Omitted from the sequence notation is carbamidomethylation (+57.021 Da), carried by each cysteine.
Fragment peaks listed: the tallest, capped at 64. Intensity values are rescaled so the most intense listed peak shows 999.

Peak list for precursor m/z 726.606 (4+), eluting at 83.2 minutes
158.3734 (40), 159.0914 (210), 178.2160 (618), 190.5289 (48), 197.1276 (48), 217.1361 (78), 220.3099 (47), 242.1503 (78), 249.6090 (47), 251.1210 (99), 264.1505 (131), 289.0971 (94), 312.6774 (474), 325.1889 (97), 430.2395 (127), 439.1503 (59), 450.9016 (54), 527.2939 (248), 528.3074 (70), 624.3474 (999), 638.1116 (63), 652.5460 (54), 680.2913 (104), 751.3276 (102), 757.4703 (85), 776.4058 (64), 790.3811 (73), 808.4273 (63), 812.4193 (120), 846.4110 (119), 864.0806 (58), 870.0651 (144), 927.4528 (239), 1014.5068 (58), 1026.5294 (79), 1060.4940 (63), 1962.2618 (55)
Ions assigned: imm. W = 159.0914 | internal PV = 197.1276 | internal QL = 242.1503 | a2 = 251.1210 | y5++ = 264.1505 | internal CQ = 289.0971 | y6++ = 312.6774 | internal PVQ = 325.1889 | y4 = 430.2395 | b3 = 439.1503 | y5 = 527.2939 | y6 = 624.3474 | b5 = 680.2913 | b6 = 751.3276 | y8 = 812.4193 | b13++ = 846.4110 | y9 = 927.4528 | y10 = 1026.5294
Sequence: MFCQLAK(gg)TCPVQLWVDSTPPPGTR
Confidence in the match: 0.90
Competing matches: none close
Mods: a diglycine remnant of ubiquitin on K7
Explained intensity: 66%
Bonds covered: 10 of 23
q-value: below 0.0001
Source protein: Cellular tumor antigen p53 (TP53, P04637)
Position in protein: 133-156
Observed mass: 2902.395 Da
Residues the ladder does not order: M1-C3, Q4-L5, K7-L13, S17-T18, P21-R24

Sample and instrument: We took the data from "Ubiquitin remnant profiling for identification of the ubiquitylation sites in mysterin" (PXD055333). This sample is of Homo sapiens origin. Experimental condition: strain: HEK293T; material: cells; genotype: mysterin RZ finger mutant (H4509A) overexpression; extract: K-ε-GG ubiquitin remnant peptide enrichment. The sample was digested using trypsin. Run on Orbitrap Fusion Lumos, fragmented with HCD.